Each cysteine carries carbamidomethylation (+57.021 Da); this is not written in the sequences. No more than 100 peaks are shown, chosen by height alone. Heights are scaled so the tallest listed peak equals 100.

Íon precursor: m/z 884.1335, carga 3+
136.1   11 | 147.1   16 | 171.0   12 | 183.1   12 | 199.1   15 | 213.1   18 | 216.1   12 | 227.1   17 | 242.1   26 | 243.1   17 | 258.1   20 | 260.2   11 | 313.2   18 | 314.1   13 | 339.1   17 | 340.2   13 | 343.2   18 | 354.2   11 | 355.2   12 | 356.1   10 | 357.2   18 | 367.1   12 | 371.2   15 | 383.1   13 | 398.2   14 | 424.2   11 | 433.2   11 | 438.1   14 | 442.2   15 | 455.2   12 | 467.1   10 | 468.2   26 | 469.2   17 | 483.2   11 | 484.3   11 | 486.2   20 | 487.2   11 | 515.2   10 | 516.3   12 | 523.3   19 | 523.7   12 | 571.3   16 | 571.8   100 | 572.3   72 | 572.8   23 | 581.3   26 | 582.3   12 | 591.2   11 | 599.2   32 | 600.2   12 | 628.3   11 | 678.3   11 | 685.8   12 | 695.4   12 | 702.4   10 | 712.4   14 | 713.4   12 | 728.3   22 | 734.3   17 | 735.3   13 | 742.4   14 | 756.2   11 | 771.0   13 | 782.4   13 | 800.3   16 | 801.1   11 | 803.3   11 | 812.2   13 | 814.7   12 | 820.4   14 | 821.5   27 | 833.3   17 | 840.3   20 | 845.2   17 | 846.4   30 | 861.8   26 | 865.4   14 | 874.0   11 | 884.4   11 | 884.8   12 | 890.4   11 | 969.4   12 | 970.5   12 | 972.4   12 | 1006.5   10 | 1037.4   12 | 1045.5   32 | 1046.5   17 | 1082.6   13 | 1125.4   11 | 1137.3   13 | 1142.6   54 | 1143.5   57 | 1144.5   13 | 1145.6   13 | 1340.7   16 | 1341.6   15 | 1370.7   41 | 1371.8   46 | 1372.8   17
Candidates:
1. EVQELIQELIDPTPPQTSTTSPVK [very high, 99%]
Modified residues: none
Elemental formula: C116H192N28O42
Calculated mass: 2649.3749 Da
Precursor mass error: +1.4 ppm
From protein: KWG Leptospira (Tery_2057, Q113M6)
Neutral mass: 2649.379 Da
Stretches of unproven order: E1-Q3, P12-T13, P15-Q16, T17-S21, P22-V23
Identified fragments: 147.1 (y1), 339.1 (b3-H2O), 343.2 (y3), 357.2 (b3), 468.2 (b4-H2O), 486.2 (b4), 523.3 (y10^2+), 571.3 (a5), 571.8 (y11^2+), 581.3 (b5-H2O), 582.3 (b5-H2O isotope), 599.2 (b5), 600.2 (b5 isotope), 695.4 (b6-NH3 or b12-H2O^2+), 712.4 (b6), 728.3 (y14^2+), 803.3 (b14^2+ or y8-NH3), 820.4 (y8), 840.3 (b7), 969.4 (b8), 970.5 (y18^2+), 1045.5 (y10), 1046.5 (y10 isotope), 1082.6 (b9), 1142.6 (y11), 1340.7 (y13), 1341.6 (y13 isotope)

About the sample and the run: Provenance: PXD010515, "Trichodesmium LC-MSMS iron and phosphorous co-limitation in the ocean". The specimen is from Trichodesmium erythraeum IMS101. Conditions of this sample: strain: IMS101. Protein cleavage by trypsin. MS used: Orbitrap Fusion. Fragment masses are of low resolution, good to about 0.5 m/z.